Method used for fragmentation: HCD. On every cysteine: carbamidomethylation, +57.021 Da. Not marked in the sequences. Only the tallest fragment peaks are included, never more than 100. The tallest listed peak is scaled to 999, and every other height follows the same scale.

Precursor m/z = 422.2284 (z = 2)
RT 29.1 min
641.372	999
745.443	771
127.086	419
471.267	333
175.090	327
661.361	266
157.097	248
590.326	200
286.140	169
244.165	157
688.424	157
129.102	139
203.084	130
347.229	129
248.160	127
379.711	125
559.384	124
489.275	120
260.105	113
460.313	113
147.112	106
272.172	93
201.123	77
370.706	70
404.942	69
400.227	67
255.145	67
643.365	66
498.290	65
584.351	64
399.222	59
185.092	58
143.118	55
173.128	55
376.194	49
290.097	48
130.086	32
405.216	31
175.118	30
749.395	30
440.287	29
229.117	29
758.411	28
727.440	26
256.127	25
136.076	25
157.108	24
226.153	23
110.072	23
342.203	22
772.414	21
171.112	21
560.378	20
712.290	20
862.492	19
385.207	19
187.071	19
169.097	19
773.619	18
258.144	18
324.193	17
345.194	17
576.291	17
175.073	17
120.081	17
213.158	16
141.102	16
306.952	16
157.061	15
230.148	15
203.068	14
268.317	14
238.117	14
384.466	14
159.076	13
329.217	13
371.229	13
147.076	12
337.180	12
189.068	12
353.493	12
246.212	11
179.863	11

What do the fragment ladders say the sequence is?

Precursor record: m/z 422.2284 | charge 2+ | neutral mass 842.442 Da.

Take water plus a proton (19.018) as the start and read the y series from the C-terminus:
y1 175.118: +156.100 = R
y2 272.172: +97.054 = P
y3 400.227: +128.055 = Q
y4 471.267: +71.040 = A
y5 584.351: +113.084 = L/I
y6 641.372: +57.021 = G
y7 772.414: +131.042 = M
From the last y ion to the intact peptide (MH+): 71.04 = A

b ions, from the N-terminus, starting at a proton (1.007):
b2 203.084: +202.077 = a gap, perhaps A + M, or D + S, or T + T
b3 260.105: +57.021 = G

The spectrum matches AMGLAQPR, whose calculated mass is 842.443 Da. Telling L from I takes more than these masses.

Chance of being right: 99%
Fragment ions:
157.108	y1-H2O
175.090	a2
175.118	y1
203.084	b2
255.145	y2-NH3
260.105	b3
272.172	y2
400.227	y3
471.267	y4
584.351	y5
641.372	y6
772.414	y7